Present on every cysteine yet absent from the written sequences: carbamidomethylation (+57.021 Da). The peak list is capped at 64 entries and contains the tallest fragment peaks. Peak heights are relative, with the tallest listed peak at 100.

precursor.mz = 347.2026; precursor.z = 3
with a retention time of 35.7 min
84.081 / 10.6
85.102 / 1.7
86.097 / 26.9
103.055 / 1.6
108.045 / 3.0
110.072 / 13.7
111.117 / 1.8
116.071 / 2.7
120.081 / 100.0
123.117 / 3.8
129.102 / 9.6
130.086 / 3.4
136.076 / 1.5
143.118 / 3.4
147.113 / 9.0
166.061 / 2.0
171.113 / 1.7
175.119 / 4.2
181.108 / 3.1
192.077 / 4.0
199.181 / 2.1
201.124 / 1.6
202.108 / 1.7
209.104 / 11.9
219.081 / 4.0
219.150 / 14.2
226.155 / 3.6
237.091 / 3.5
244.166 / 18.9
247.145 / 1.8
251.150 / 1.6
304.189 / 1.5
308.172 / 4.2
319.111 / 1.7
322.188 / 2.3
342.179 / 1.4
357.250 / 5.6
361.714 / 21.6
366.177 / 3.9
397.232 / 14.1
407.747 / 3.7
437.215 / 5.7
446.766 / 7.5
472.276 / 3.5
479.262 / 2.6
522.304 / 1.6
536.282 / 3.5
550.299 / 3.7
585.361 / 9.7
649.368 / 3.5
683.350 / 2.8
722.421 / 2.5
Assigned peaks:
147.11 → y(1) +K
244.17 → y(2) +P
357.25 → y(3) +L
472.28 → y(4) +D
585.36 → y(5) +L
722.42 → y(6) +H
361.71 → y(6)++
397.23 → y(7)++ +A
446.77 → y(8)++ +V
247.15 → b(2) +FV
683.35 → b(6)
342.18 → b(6)++
129.10 → y(1)-H2O
130.09 → y(1)-NH3
226.16 → y(2)-H2O
219.15 → a(2)
143.12 → internal-VA-CO
171.11 → internal-VA
181.11 → internal-AH-CO
209.10 → internal-AH
251.15 → internal-HL
308.17 → internal-VAH
322.19 → internal-AHL
366.18 → internal-HLD
437.22 → internal-AHLD
479.26 → internal-HLDL
84.08 → Imm-K-NH3
86.10 → Imm-L/I
110.07 → Imm-H
120.08 → Imm-F
Candidates:
- FVAHLDLPK | 99%
Modifications: none
Chemical formula: C50H78N12O12
Matched intensity: 85%
Bonds covered: 8 of 8
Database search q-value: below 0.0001
Species: Cupriavidus necator
Residues whose order the peaks leave open: none

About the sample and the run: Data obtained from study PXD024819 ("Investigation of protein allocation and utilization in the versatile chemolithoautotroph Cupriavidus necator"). The sample was sourced from Cupriavidus necator H16. Conditions of this sample: strain: H16 (DSM 428); genome: GCA_000009285.2; material: whole cells; setting: chemostat steady state; medium: minimal medium, ammonium limitation (fructose carbon source); dilution rate: 0.25 per hour. Digestion was done with trypsin. Precursors were fragmented using HCD; instrument: Q Exactive HF.